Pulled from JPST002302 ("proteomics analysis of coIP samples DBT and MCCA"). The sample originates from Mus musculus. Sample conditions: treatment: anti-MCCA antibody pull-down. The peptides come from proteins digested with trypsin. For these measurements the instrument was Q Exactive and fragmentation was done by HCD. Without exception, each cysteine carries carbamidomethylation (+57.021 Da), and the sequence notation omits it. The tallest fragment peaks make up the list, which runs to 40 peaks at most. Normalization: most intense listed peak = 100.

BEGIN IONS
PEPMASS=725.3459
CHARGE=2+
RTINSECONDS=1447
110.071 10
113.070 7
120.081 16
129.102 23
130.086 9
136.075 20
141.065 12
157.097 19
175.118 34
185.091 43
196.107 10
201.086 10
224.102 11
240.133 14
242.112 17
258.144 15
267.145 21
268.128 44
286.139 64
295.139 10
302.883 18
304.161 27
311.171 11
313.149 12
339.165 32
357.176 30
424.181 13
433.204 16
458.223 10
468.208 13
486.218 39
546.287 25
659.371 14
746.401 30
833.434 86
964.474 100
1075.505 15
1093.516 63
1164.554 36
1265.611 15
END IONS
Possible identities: {"[+26.0157]-TGTAEMSSILEER": "good, 85%", "none of these": "speculative, 15%"}
Intensity explained: 77% | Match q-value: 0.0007 | Source protein: ATP synthase F(1) complex subunit alpha, mitochondrial (Atp5f1a, Q03265) | Protein positions: 46-58 | Protein's organism: Mus musculus | Observed mass: 1448.677 Da
Assignments:
157.097: a_2
175.118: y_1
185.091: b_2
201.086: int(AE)
258.144: a_3
268.128: b_3-H2O
286.139: b_3
304.161: y_2
339.165: b_4-H2O
357.176: b_4
433.204: y_3
458.223: a_5
468.208: b_5-H2O
486.218: b_5
546.287: y_4
659.371: y_5
746.401: y_6
833.434: y_7
964.474: y_8
1075.505: y_9-H2O
1093.516: y_9
1164.554: y_10
1265.611: y_11